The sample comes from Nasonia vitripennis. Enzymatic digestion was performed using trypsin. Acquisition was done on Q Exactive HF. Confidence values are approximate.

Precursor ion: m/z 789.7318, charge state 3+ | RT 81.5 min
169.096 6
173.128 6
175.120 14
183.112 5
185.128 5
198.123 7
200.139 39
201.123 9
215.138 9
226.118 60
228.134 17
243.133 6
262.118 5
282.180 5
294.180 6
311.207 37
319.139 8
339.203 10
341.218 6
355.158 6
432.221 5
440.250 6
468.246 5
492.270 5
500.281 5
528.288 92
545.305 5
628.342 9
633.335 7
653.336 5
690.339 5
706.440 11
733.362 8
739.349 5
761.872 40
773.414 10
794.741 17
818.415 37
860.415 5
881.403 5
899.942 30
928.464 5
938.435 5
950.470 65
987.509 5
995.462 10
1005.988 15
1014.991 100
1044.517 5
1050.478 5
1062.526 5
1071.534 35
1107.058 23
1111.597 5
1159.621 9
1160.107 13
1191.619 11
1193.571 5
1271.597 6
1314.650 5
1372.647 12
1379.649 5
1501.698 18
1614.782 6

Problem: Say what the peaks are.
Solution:
- 1014.991: y17++
- 528.288: y5
- 950.470: y16++
- 226.118: b3
- 761.872: y13++
- 818.415: y14++
- 311.207: a4
- 1071.534: y18++
- 899.942: y15++
- 1107.058: y19++
- 1005.988: y17-H2O++
- 175.120: y1
- 339.203: b4
- 215.138: int IE-CO
- 733.362: y12++
- 198.123: a3
- 243.133: int IE
- 440.250: a5
- 169.096: int PA
- 282.180: int PAI
- 468.246: b5
- 185.128: int AI
- 1062.526: y18-H2O++

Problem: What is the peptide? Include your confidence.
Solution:
- GPAIETYIGFIENYRDPAGQR (high)

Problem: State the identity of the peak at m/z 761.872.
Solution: m/z 761.872: y13++, the last 13 residues (GFIENYRDPAGQR), charge 2+.

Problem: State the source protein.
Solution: Dipeptidyl peptidase 3 (100117644, A0A7M7H393), residues 358 to 378.

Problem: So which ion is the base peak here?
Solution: For m/z 1014.991, the assignment is y17++: the last 17 residues (ETYIGFIENYRDPAGQR), charge 2+.